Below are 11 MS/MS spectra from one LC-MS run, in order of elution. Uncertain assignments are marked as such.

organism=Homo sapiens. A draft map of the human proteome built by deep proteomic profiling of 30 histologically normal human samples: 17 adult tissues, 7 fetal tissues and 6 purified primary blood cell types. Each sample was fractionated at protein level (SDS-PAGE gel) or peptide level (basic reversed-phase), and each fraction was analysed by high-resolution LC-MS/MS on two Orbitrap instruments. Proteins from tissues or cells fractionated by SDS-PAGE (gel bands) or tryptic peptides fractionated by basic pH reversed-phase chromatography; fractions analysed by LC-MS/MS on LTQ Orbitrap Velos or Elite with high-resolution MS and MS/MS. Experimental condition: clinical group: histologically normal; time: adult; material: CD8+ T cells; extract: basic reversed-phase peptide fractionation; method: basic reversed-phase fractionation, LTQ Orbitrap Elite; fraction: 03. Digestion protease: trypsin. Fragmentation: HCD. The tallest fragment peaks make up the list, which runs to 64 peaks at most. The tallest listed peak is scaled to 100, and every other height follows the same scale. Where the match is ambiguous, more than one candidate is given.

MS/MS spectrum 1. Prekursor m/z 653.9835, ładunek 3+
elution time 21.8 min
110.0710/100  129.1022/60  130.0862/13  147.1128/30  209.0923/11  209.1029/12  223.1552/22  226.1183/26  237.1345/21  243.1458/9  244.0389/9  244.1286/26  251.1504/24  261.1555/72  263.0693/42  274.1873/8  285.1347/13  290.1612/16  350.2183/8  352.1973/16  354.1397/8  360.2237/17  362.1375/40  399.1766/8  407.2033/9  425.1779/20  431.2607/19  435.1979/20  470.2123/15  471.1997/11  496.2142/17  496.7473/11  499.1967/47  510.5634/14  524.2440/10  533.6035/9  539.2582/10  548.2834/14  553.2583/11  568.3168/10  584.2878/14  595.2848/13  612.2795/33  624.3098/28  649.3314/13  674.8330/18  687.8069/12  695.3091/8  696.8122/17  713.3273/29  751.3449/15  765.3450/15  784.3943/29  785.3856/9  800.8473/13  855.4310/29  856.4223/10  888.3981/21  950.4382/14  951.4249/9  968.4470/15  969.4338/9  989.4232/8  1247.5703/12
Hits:
  M(ox)DVHITPGTHASEHAVNK | 99%
Molecular formula: C82H130N26O28S | Source protein: Cytosolic iron-sulfur assembly component 2B (CIAO2B, Q9Y3D0)
Fragment ions: 110.07 imm. H, 129.10 y1-H2O, 130.09 y1-NH3, 147.11 y1, 209.10 int(HA), 223.16 int(HI-CO), 237.13 int(VH), 243.15 y2-H2O, 244.13 y2-NH3, 251.15 int(HI), 261.16 y2, 263.07 b2, 350.22 int(VHI), 352.20 int(HIT), 354.14 int(SEH), 360.22 y3, 362.14 b3, 425.18 int(HASE), 431.26 y4, 435.20 b4-CH4SO, 471.20 a4, 496.75 y9^2, 499.20 b4, 533.60 y15^3, 548.28 b5-CH4SO, 553.26 b10^2, 568.32 y5, 584.29 a5, 612.28 b5, 624.31 y12^2, 649.33 b6-CH4SO, 674.83 y13^2, 687.81 b13-H2O^2, 696.81 b13^2, 713.33 b6, 765.35 b14^2, 784.39 y7, 855.43 y8, 950.44 b9-H2O, 968.45 b9

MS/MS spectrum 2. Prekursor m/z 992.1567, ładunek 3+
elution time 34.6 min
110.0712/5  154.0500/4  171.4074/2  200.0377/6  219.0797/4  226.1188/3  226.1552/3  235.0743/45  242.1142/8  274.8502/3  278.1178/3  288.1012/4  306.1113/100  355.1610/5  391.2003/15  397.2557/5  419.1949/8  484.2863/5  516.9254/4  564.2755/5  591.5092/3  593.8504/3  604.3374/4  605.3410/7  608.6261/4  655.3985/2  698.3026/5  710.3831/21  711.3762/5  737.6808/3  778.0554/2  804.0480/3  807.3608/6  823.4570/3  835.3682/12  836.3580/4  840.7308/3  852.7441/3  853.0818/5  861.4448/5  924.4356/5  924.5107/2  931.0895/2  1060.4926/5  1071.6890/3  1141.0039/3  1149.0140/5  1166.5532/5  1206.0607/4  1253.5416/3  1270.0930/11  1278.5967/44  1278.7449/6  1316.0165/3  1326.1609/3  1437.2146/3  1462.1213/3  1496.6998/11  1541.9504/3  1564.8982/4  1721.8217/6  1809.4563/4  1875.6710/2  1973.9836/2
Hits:
  SM(ox)ALPQEQSQHPKPSEASTTLPESHLK | 90%
Molecular formula: C126H204N36O45S | Source protein: Pyrin and HIN domain-containing protein 1 (PYHIN1, Q6K0P9)
Fragment ions: 110.07 imm. H, 219.08 int(M(ox)A), 226.12 int(PQ), 226.16 int(PK), 235.07 b2, 242.11 b3-CH4SO, 278.12 a3, 288.10 b3-H2O, 306.11 b3, 355.16 int(PQE), 391.20 a4, 397.26 y3, 419.19 b4, 484.29 y4, 564.28 int(PESHL), 710.38 y6, 823.46 y7, 861.44 y16^2, 924.44 b9-CH4SO, 924.51 y8, 1253.54 b11, 1326.16 y24-H2O^2

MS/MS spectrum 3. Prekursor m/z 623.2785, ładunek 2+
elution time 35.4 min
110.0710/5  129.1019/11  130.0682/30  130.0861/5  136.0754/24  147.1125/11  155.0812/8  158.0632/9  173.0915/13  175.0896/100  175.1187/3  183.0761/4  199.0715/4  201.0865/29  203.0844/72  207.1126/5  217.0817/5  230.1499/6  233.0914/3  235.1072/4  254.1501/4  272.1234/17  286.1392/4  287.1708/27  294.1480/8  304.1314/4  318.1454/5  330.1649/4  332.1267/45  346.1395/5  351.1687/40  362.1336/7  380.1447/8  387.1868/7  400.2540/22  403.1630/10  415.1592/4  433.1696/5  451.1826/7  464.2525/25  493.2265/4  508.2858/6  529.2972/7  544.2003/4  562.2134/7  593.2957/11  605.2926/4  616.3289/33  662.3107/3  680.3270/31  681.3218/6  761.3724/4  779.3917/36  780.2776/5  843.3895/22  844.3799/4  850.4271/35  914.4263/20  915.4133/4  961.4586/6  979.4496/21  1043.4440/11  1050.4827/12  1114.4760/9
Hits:
  MAEAYSEIGM(ox)K | 99%
Molecular formula: C52H84N12O19S2 | Source protein: T-cell surface glycoprotein CD3 zeta chain (CD247, P20963)
Fragment ions: 129.10 y1-H2O, 130.09 y1-NH3, 136.08 imm. Y, 147.11 y1, 173.09 int(AE-CO), 175.09 a2, 183.08 int(AE-H2O), 199.07 int(SE-H2O), 201.09 int(AE), 203.08 b2, 207.11 int(AY-CO), 217.08 int(SE), 230.15 y2-CH4SO, 235.11 int(AY), 272.12 int(AEA), 287.17 y3-CH4SO, 294.15 y2, 304.13 a3, 318.15 int(IGM(ox)), 330.16 int(SEI), 332.13 b3, 351.17 y3, 362.13 int(YSE-H2O), 380.14 int(YSE), 387.19 int(SEIG), 400.25 y4-CH4SO, 403.16 b4, 451.18 int(EAYS), 464.25 y4, 493.23 int(YSEI), 529.30 y5-CH4SO, 593.30 y5, 616.33 y6-CH4SO, 662.31 y6-H2O, 680.33 y6, 779.39 y7-CH4SO, 843.39 y7, 850.43 y8-CH4SO, 914.43 y8

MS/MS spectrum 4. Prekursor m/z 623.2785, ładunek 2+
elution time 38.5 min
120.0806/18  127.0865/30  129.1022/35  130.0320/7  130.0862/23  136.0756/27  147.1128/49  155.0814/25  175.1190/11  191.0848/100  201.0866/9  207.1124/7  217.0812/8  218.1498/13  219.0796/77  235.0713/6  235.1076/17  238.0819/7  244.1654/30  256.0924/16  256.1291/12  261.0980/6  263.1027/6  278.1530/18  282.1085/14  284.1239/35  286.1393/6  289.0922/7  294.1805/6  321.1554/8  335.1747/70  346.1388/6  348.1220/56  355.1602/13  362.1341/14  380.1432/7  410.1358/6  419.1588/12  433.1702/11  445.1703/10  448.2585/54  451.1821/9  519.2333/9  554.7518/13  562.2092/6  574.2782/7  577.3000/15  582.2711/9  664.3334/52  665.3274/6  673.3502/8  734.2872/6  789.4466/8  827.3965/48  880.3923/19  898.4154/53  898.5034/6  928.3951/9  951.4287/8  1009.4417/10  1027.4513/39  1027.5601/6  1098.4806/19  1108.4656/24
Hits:
  M(ox)AEAYSEIGMK | 99%
Molecular formula: C52H84N12O19S2 | Source protein: T-cell surface glycoprotein CD3 zeta chain (CD247, P20963)
Fragment ions: 129.10 y1-H2O, 130.09 y1-NH3, 136.08 imm. Y, 147.11 y1, 155.08 b2-CH4SO, 191.08 a2, 201.09 int(AE), 207.11 int(AY-CO), 217.08 int(SE), 219.08 b2, 235.11 int(AY), 278.15 y2, 284.12 b3-CH4SO, 335.17 y3, 348.12 b3, 355.16 b4-CH4SO, 362.13 int(YSE-H2O), 380.14 int(YSE), 419.16 b4, 448.26 y4, 451.18 int(EAYS), 577.30 y5, 664.33 y6, 827.40 y7

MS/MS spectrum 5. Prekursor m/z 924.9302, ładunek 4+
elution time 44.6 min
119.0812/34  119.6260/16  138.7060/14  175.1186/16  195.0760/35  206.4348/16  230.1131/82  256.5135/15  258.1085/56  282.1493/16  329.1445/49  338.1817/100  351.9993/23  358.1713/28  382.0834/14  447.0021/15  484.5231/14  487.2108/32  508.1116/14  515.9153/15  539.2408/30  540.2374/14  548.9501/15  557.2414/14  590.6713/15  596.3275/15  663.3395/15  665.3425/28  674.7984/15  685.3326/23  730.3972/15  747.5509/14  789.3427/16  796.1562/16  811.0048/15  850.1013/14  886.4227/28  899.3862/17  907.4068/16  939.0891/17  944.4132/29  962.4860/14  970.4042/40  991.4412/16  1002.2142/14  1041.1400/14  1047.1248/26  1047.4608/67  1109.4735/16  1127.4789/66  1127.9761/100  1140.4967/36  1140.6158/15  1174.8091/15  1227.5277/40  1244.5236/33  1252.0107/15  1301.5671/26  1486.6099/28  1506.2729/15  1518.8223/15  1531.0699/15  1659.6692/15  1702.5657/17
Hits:
  TQQEAPATGPDLPHPGPDGHLDTHSGLSSNSSMTTR | 60%
Fragment ions: 175.12 y1, 230.11 b2, 358.17 b3, 487.21 b4, 540.24 b5-H2O, 907.41 y17-NH3^2

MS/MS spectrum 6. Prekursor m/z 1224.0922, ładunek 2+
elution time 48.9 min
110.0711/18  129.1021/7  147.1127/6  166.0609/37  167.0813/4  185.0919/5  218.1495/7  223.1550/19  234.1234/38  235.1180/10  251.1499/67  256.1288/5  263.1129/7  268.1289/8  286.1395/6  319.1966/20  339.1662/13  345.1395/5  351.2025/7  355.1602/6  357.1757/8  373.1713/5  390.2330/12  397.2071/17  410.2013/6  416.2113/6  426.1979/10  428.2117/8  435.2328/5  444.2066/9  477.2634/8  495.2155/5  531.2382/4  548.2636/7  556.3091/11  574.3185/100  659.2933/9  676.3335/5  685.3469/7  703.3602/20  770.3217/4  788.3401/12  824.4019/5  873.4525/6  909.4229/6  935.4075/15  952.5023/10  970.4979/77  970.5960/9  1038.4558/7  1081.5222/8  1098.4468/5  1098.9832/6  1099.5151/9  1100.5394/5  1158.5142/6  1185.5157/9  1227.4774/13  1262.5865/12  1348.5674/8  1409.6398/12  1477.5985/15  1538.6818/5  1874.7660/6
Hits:
  IHPSTSASQEFYEPGLEPSATAK | 90%
Molecular formula: C108H163N27O38 | Source protein: Nesprin-1 (SYNE1, Q8NF91)
Fragment ions: 110.07 imm. H, 129.10 y1-H2O, 147.11 y1, 218.15 y2, 223.16 a2, 251.15 b2, 256.13 int(PSA), 268.13 int(PST-H2O), 286.14 int(PST), 319.20 y3, 345.14 int(SQE), 357.18 int(PSAT), 373.17 int(PSTS), 390.23 y4, 397.21 int(EPGL), 428.21 int(PSATA), 435.23 b4, 444.21 int(PSTSA), 477.26 y5, 531.24 int(PSTSAS), 556.31 y6-H2O, 574.32 y6, 676.33 b7-H2O, 685.35 y7-H2O, 703.36 y7, 952.50 y10-H2O

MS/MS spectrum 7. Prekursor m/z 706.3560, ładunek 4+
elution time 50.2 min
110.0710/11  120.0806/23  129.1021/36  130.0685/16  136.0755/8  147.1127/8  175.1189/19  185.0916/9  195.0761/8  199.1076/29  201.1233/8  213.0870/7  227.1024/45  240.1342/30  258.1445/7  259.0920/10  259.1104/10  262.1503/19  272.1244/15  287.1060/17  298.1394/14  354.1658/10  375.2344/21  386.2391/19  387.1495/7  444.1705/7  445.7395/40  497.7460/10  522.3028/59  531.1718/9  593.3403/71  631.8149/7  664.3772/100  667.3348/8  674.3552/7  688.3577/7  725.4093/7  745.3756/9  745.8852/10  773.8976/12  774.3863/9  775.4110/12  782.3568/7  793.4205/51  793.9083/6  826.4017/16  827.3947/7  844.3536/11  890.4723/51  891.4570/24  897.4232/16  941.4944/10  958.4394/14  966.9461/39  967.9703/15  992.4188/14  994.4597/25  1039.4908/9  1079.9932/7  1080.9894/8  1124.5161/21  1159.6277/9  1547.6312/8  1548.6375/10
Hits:
  KEKPELSEPSHLNGPSSDPEAAFLSR | 99%
Molecular formula: C122H192N34O43 | Source protein: Serine/threonine-protein kinase WNK1 (WNK1, Q9H4A3)
Fragment ions: 110.07 imm. H, 120.08 imm. F, 175.12 y1, 185.09 int(PS), 199.11 int(PE-CO), 201.12 int(LS), 213.09 int(DP), 227.10 int(PE), 240.13 b2-H2O, 258.14 b2, 262.15 y2, 272.12 int(PSS), 298.14 int(PEA), 375.23 y3, 386.24 b3, 387.15 int(PSSD), 445.74 y8^2, 522.30 y4, 593.34 y5, 664.38 y6, 688.36 b12^2, 773.90 b14^2, 775.41 y7-H2O, 793.42 y7, 890.47 y8, 941.49 b8

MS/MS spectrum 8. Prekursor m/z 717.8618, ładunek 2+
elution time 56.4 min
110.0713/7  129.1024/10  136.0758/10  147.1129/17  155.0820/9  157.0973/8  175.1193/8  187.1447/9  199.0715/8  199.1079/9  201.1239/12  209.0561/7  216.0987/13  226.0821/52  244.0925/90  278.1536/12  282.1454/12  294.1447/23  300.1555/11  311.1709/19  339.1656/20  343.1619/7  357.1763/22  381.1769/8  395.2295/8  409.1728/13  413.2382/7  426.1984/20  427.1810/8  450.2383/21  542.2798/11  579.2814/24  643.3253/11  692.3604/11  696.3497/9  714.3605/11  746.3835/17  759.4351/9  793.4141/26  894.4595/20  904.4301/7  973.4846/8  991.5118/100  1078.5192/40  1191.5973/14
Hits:
  ENLSPTTIETAMK | 99%
Molecular formula: C60H103N15O23S | Source protein: Signal transducer and activator of transcription 4 (STAT4, Q14765)
Fragment ions: 129.10 y1-H2O, 147.11 y1, 199.11 int(PT), 201.12 int(LS), 216.10 a2, 226.08 b2-H2O, 244.09 b2, 278.15 y2, 282.15 int(PTT-H2O), 300.16 int(PTT), 339.17 b3-H2O, 357.18 b3, 413.24 int(PTTI), 426.20 b4-H2O, 427.18 b4-NH3, 450.24 y4, 542.28 int(PTTIE), 579.28 y5, 643.33 int(PTTIET), 692.36 y6, 793.41 y7, 894.46 y8, 991.51 y9

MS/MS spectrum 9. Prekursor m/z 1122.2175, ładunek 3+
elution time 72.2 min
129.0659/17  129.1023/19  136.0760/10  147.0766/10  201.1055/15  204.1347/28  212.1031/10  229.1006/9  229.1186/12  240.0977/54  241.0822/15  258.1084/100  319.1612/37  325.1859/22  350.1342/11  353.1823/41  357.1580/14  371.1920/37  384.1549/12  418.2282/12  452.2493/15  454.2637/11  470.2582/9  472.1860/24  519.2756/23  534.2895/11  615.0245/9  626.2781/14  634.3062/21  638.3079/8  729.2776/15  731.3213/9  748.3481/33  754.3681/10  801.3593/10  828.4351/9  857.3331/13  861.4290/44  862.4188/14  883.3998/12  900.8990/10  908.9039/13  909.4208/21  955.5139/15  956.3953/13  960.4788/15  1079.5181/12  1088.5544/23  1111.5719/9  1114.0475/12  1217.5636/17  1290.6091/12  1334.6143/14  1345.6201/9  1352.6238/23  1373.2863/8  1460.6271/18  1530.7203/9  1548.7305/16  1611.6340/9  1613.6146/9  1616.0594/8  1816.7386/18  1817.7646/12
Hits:
  EQIVEGYYLKEPVPMQDQEQVLNDTVDGK | 90%
Molecular formula: C147H230N36O52S | Source protein: Ras GTPase-activating protein 1 (RASA1, P20936)
Fragment ions: 129.10 y1-H2O, 136.08 imm. Y, 201.11 y4-NH3^2, 204.13 y2, 229.10 int(PM), 229.12 int(VE), 240.10 b2-H2O, 241.08 b2-NH3, 258.11 b2, 319.16 y3, 350.13 int(EGY), 353.18 b3-H2O, 357.16 int(PMQ), 371.19 b3, 384.15 int(GYY), 418.23 y4, 452.25 b4-H2O, 454.26 int(KEPV), 470.26 b4, 472.19 int(PMQD), 519.28 y5, 534.29 int(YLKE), 634.31 y6, 638.31 b6-H2O, 731.32 y7-NH3, 748.35 y7, 861.43 y8, 1088.55 y10

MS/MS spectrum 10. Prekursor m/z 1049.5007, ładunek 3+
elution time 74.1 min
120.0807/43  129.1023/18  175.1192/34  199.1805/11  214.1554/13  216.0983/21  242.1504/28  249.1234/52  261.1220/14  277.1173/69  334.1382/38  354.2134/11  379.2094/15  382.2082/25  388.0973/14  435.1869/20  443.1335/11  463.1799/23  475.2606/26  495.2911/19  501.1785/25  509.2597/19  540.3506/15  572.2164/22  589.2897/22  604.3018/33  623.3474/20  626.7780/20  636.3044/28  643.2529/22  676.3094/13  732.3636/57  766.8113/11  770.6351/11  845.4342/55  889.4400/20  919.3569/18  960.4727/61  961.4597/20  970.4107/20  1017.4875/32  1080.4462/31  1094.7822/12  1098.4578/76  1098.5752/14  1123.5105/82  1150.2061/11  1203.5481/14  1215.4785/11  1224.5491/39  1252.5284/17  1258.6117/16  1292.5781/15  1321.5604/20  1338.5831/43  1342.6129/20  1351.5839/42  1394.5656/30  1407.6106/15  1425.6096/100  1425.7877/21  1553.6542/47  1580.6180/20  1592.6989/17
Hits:
  FEGEPATHTQPGVQLQSNTYDLQESNVR at M+1 | 85%
Molecular formula: C134H205N39O49 | Source protein: Septin-6 (SEPTIN6, Q14141)
Fragment ions: 120.08 imm. F, 175.12 y1, 249.12 a2, 277.12 b2, 334.14 b3, 382.21 int(QPGV), 435.19 b8^2, 463.18 b4, 475.26 y4, 495.29 int(PGVQL), 604.30 y5, 623.35 int(PGVQLQ), 626.78 b12^2, 636.30 int(PATHTQ), 676.31 b13^2, 732.36 y6, 845.43 y7, 960.47 y8, 961.46 b18^2, 970.41 b9

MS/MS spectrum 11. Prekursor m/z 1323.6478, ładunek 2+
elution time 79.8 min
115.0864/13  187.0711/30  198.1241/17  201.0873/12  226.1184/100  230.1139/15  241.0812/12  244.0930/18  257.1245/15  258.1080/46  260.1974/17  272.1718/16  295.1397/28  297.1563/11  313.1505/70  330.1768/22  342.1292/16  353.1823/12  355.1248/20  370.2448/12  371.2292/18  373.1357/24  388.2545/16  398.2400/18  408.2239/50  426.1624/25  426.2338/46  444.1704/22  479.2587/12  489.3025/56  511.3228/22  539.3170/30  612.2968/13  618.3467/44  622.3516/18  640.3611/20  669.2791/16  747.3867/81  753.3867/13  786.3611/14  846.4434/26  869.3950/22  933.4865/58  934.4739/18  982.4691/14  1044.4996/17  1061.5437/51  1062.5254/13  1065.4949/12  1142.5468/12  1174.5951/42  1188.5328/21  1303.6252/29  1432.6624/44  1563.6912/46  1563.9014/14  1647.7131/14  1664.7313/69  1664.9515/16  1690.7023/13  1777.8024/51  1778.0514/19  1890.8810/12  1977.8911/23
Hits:
  GEGEAPQSLLTMEEIQSVEETQIK | 99%
Molecular formula: C111H184N28O44S | Source protein: Beta-adrenergic receptor kinase 1 (GRK2, P25098)
Fragment ions: 187.07 b2, 244.09 b3, 258.11 int(GEA), 260.20 y2, 295.14 int(PQS-H2O), 297.16 int(APQ), 313.15 int(PQS), 355.12 b4-H2O, 370.24 y3-H2O, 371.23 y3-NH3, 373.14 b4, 388.25 y3, 426.16 b5-H2O, 426.23 int(PQSL), 444.17 b5, 489.30 y4, 539.32 int(PQSLL), 618.35 y5, 640.36 int(PQSLLT), 669.28 b7, 747.39 y6, 846.44 y7, 869.40 b9, 933.49 y8, 982.47 b10, 1061.54 y9